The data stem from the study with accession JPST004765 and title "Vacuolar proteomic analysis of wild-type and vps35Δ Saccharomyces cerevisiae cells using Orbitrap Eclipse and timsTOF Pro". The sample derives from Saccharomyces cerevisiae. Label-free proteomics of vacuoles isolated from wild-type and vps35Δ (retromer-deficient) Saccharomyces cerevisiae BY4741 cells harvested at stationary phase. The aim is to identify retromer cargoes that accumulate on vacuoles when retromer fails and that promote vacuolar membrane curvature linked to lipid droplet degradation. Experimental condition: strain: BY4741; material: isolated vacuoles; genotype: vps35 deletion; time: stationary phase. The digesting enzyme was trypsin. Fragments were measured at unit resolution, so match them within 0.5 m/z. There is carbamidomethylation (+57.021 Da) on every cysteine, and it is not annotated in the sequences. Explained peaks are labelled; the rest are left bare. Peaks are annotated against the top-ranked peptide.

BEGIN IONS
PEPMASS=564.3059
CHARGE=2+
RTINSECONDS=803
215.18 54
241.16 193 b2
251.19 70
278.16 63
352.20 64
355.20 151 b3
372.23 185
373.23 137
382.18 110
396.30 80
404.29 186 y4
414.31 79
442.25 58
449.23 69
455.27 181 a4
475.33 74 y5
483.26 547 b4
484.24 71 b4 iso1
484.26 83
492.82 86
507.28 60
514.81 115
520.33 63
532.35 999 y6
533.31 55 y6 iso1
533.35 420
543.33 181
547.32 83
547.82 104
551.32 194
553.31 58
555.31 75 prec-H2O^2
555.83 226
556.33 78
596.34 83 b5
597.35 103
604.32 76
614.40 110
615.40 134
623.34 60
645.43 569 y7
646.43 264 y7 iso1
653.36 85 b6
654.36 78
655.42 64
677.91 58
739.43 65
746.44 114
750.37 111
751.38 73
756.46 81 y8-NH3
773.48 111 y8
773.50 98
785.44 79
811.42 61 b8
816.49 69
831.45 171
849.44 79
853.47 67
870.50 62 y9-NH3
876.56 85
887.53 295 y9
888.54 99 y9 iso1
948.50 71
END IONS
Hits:
- [+26.0157]-VDNQIGASIGK - good, 90%
Error: -0.9 ppm
Matched intensity: 49%
Backbone bonds with an ion: 7 of 10
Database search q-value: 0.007
Protein match: V-type proton ATPase subunit C (VMA5, P31412)
Position in protein: 71-81
Species: Saccharomyces cerevisiae
Neutral mass: 1126.597 Da
Order not fixed by the main ion series: V1-D2, I9-K11